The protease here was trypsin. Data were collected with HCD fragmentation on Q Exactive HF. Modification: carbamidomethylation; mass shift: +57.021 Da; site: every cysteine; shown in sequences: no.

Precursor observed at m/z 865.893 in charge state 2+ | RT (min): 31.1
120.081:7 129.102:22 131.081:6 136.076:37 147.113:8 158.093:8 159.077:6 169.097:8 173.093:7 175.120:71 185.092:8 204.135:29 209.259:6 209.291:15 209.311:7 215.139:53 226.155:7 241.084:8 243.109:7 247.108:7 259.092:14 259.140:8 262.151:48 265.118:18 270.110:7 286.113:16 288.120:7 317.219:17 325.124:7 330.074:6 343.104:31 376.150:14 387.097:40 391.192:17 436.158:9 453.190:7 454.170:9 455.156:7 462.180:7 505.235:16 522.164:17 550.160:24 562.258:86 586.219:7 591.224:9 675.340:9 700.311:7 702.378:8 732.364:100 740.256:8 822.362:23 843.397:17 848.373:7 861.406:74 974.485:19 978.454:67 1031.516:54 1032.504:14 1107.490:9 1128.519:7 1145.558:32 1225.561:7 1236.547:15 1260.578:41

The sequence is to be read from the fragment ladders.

Neutral precursor mass: 1729.771 Da, from m/z 865.893 at charge 2+.

Stepping through the y ions from the C-terminus, beginning from water plus a proton (19.018):
y1 175.120: +156.102 = R
y2 262.151: +87.031 = S
y3 391.192: +129.041 = E
y4 505.235: +114.043 = N
y5 562.258: +57.023 = G
y6 675.340: +113.082 = L/I
y7 732.364: +57.024 = G
y8 861.406: +129.042 = E
y9 974.485: +113.079 = L/I
y10 1031.516: +57.031 = G
y11 1145.558: +114.042 = N
y12 1260.578: +115.020 = D
The gap from the last y ion to the whole peptide (MH+) is 470.20, which corresponds to a stretch that the mass alone does not identify

b ladder, read from the N-terminal end, beginning with a proton (1.007):
b? 286.113: +285.106 = a stretch that the mass alone does not identify
b? 586.219: +300.106 = a gap, perhaps H + Y, or N + W

Between the cleavages of b 286.113 and y 1260.578, by the precursor mass: 185.10 = a gap, perhaps A + N, or G + Q

That gives [285.106 Da][185.10 Da]DNGLEGLGNESR; these steps do not settle the rest. I and L are not distinguished.

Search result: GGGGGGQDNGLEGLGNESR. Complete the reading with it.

285.106: GGGGG, 285.107 by calculation
185.10: GQ, 185.080 by calculation
Total: 1729.762 Da calculated, 1729.771 Da from the precursor.

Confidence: very strong
Annotation: y1-NH3 = 158.093 | y1 = 175.120 | internal GGQ = 243.109 | y2 = 262.151 | b5 = 286.113 | b6-H2O = 325.124 | y3 = 391.192 | b7-H2O = 453.190 | b7-NH3 = 454.170 | y4 = 505.235 | y5 = 562.258 | b8 = 586.219 | y6 = 675.340 | y7 = 732.364 | b10-NH3 = 740.256 | y8-H2O = 843.397 | y8 = 861.406 | y9 = 974.485 | y10 = 1031.516 | y11-NH3 = 1128.519 | y11 = 1145.558 | y12 = 1260.578